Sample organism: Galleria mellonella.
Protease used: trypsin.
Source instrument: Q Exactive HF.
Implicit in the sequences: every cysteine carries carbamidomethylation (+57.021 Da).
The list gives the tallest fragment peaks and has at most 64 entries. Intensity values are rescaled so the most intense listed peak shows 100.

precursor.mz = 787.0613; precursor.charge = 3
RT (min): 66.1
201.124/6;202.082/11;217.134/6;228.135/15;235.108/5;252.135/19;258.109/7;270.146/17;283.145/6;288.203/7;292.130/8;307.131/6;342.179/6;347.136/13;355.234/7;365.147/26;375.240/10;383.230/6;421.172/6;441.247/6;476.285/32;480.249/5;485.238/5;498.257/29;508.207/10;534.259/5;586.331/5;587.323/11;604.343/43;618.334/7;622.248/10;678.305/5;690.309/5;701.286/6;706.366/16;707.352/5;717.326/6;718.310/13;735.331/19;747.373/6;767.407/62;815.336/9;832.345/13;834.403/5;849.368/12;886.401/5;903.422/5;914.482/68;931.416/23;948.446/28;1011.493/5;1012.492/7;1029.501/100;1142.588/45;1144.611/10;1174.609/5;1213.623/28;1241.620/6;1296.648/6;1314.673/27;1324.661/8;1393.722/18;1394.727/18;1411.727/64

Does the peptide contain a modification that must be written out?
Yes. To report: methylation on E4.

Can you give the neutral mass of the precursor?
(m/z − 1.00728) × 3 = 2358.162 Da.

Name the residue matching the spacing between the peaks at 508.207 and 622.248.
A difference of 114.041 is observed; it matches asparagine (N), residue mass 114.043.

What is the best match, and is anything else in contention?
NSYE(me)NLNVPTALDFYQTSLR
ID confidence: fairly confident
Alternative assignments: nothing close

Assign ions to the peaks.
201.124 = int(SL), 202.082 = b2, 228.135 = int(NL), 252.135 = int(PTA-H2O), 258.109 = int(E(me)N), 270.146 = int(PTA), 288.203 = y2, 292.130 = int(YQ), 307.131 = int(YE(me)), 342.179 = int(NLN), 347.136 = b3-H2O, 365.147 = b3, 375.240 = y3, 383.230 = int(PTAL), 421.172 = int(YE(me)N), 441.247 = int(NLNV), 476.285 = y4, 485.238 = int(E(me)NLN), 498.257 = int(PTALD), 508.207 = b4, 534.259 = int(YE(me)NL), 586.331 = y5-H2O, 604.343 = y5, 622.248 = b5, 706.366 = y12^2, 717.326 = b6-H2O, 718.310 = b6-NH3, 735.331 = b6, 767.407 = y6, 832.345 = b7-NH3, 849.368 = b7, 914.482 = y7, 931.416 = b8-NH3, 948.446 = b8, 1011.493 = y8-H2O, 1012.492 = y8-H2O+i, 1029.501 = y8, 1142.588 = y9, 1213.623 = y10, 1314.673 = y11, 1393.722 = y12-H2O, 1394.727 = y12-H2O+i, 1411.727 = y12

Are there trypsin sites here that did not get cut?
None present.

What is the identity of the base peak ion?
mz=1029.501; ion=y8; description=the last 8 residues (DFYQTSLR), charge 1+